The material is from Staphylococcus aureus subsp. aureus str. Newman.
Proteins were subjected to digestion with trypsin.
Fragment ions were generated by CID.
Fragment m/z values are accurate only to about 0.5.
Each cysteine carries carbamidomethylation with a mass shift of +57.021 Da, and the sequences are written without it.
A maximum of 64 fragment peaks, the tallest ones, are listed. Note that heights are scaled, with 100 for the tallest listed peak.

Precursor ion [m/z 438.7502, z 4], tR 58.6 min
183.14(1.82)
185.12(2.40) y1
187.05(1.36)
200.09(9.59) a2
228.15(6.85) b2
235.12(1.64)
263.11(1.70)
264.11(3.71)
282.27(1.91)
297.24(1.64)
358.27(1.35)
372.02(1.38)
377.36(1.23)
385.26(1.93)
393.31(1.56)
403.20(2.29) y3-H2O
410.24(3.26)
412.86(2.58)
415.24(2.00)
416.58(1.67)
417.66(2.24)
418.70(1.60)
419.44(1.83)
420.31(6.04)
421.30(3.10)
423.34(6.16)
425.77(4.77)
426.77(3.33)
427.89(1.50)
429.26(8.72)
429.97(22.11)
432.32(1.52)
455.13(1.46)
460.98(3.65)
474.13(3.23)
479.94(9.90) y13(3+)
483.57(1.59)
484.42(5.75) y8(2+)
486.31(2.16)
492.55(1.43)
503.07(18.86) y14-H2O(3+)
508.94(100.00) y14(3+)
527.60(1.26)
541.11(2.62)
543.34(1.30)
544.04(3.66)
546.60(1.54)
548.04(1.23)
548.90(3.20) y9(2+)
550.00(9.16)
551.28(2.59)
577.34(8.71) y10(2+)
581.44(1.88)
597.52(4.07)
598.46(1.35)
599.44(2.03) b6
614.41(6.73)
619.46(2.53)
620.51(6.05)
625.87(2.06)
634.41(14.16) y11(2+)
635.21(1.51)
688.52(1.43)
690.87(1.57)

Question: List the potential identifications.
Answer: NLSGINGEIR[+10.0083]PGIVHR[+10.0083] (confidence 99%)